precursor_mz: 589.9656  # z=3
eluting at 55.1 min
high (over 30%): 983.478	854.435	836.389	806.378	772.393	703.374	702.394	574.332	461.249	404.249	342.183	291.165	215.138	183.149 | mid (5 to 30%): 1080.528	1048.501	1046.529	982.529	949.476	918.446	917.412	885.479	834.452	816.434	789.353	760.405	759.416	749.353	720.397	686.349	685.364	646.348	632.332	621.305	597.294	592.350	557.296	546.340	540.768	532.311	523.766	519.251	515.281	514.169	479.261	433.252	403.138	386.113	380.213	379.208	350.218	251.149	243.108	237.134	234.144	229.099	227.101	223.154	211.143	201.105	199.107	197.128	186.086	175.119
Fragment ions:
- 234.144: y2+ +SK
- 291.165: y3+ +G
- 404.249: y4+ +I
- 532.311: y5+ +Q
- 646.348: y6+ +N
- 703.374: y7+ +G
- 806.378: y8+ +C
- 1048.501: y11+ +GGQ
- 479.261: b4+
- 592.350: b5+ +I
- 720.397: b6+ +Q
- 834.452: b8+ +GG
- 515.281: y5-NH3+
- 685.364: y7-H2O+
- 686.349: y7-NH3+
- 789.353: y8-NH3+
- 917.412: y9-NH3+
- 461.249: b4-H2O+
- 574.332: b5-H2O+
- 702.394: b6-H2O+
- 759.416: b7-H2O+
- 760.405: b7-NH3+
- 380.213: b7-H2O++
- 816.434: b8-H2O+
- 215.138: a2+
- 186.086: QG internal
- 223.154: HI-CO internal
- 237.134: VH internal
- 243.108: NQ internal
- 251.149: HI internal
- 350.218: IVH internal
- 379.208: HIQ internal
- 403.138: QCGN internal
Proposed peptide: EIVHIQGGQCGNQIGSK
Match confidence: 99%
Elemental formula: C73H122N24O25S
Calculated monoisotopic mass: 1766.8734 Da
Matched intensity: 58%
Bonds covered: 11 of 16
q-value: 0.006
Order taken from the database: E1-H4, S16-K17

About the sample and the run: Protein digestion was performed with trypsin. Spectra were acquired on Q Exactive.